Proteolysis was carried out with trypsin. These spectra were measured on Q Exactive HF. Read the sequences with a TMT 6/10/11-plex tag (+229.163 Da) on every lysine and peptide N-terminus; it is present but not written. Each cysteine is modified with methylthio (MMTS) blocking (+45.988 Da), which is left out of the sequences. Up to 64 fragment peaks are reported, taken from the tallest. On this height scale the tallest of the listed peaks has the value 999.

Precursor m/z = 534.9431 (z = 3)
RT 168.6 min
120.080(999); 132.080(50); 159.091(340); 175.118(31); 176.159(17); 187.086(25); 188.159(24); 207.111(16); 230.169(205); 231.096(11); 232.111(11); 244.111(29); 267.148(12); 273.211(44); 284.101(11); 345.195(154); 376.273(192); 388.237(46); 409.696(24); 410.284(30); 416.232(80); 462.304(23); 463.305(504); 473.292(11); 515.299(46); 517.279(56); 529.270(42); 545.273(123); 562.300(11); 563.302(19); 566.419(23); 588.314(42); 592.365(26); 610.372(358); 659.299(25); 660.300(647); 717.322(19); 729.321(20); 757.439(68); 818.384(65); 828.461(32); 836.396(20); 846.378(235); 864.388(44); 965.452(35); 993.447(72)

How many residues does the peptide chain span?
9 residues.

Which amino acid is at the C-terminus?
Lysine [K].

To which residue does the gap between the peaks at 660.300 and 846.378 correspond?
Observed 186.078, residue mass 186.079, matched to tryptophan (W).

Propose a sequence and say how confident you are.
DAEDWFFSK
Estimated confidence: 99%

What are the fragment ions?
imm F at 120.080; imm W at 159.091; tag ion at 230.169; b1 at 345.195; y1 at 376.273; a2 at 388.237; b2 at 416.232; y2 at 463.305; a3 at 517.279; precursor-NH3^3+ at 529.270; b3 at 545.273; y3-H2O at 592.365; y3 at 610.372; b4 at 660.300; y4 at 757.439; a5 at 818.384; b5 at 846.378; a6 at 965.452; b6 at 993.447

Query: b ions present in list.
b1, b2, b3, b4, b5 and b6.

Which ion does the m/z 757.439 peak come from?
For m/z 757.439, the assignment is y4: the last 4 residues (FFSK), charge 1+.

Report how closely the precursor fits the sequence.
With a calculated m/z of 534.9450, the error comes to -3.5 ppm.